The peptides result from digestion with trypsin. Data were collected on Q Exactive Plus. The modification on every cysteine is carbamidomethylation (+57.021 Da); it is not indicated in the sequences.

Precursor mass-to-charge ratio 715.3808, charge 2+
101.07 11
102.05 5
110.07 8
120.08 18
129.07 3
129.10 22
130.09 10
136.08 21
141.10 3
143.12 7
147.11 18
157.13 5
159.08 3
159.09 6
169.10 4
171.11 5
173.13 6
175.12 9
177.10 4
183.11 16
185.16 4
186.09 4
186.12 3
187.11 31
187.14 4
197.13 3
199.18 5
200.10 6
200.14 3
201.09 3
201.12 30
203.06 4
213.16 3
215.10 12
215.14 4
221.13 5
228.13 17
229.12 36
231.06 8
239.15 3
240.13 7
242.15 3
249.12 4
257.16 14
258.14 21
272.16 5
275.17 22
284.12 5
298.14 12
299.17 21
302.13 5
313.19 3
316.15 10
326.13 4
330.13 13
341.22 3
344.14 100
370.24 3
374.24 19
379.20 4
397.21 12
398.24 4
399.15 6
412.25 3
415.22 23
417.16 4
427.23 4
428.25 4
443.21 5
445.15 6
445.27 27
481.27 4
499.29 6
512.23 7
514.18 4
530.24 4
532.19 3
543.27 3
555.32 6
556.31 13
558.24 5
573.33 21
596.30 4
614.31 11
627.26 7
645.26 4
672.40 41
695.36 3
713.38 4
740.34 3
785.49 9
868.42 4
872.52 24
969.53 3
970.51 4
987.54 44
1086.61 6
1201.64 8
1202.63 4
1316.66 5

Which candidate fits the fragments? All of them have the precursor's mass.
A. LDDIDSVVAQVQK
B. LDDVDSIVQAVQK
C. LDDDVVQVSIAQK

B, LDDVDSIVQAVQK.

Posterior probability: 0.99
Fragment matches: 101.07 imm. Q, 129.10 y1-18, 130.09 y1-17, 143.12 int. AV-28, 147.11 y1, 171.11 int. AV, 185.16 int. IV-28, 187.11 int. DV-28, 200.10 int. QA, 200.14 int. VQ-28, 201.12 a2, 203.06 int. DS, 213.16 int. IV, 215.10 int. DV, 228.13 int. VQ, 229.12 b2, 231.06 int. DD, 257.16 y2-18, 258.14 y2-17, 275.17 y2, 284.12 int. VDS-18, 299.17 int. VQA, 302.13 int. VDS, 316.15 a3, 326.13 b3-18, 330.13 int. DDV, 341.22 int. IVQ, 344.14 b3, 374.24 y3, 412.25 int. IVQA, 415.22 a4, 417.16 int. DVDS, 427.23 int. QAVQ, 428.25 y4-17, 443.21 b4, 445.15 int. DDVD, 445.27 y4, 530.24 a5, 556.31 y5-17, 558.24 b5, 573.33 y5, 627.26 b6-18, 672.40 y6, 740.34 b7-18, 785.49 y7, 872.52 y8, 969.53 y9-18, 970.51 y9-17, 987.54 y9, 1086.61 y10, 1201.64 y11, 1316.66 y12